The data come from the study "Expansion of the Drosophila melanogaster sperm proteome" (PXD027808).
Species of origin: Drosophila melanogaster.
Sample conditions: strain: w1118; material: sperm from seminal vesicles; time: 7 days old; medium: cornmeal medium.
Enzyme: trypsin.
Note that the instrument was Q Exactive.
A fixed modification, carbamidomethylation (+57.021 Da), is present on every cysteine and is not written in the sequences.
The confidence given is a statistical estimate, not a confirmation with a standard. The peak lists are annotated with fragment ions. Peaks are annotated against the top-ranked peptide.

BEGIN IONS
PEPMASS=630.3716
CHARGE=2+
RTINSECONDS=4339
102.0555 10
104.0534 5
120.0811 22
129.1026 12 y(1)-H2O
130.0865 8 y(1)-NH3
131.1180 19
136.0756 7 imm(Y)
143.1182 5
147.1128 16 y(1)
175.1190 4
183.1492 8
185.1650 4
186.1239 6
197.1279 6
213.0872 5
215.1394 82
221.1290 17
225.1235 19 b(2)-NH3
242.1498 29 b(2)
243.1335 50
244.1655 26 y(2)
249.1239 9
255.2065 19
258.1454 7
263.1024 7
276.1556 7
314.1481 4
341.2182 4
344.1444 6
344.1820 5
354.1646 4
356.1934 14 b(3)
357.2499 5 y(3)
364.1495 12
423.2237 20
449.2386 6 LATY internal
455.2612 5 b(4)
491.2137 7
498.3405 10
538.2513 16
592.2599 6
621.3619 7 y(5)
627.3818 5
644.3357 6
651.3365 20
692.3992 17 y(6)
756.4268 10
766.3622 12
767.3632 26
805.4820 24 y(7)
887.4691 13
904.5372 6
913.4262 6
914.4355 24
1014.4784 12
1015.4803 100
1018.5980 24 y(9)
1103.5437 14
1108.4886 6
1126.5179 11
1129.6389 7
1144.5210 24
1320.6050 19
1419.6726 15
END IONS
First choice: LQNVLATYLPK - 0.99
Molecular formula: C59H98N14O16
Calculated mass: 1258.7285 Da
Cleavages seen: 8 of 10
Protein match: Dynein heavy chain at 16F (Dhc16F, Q9VWZ3)
Order not shown by the fragments: L1-Q2, T7-Y8
Looks chimeric with: IETFDLDFEK [z=2] - 243.1335 = b(2), 276.1556 = y(2), 344.1820 = b(3), 423.2237 = y(3), 538.2513 = y(4), 651.3365 = y(5), 766.3622 = y(6), 913.4262 = y(7), 1014.4784 = y(8)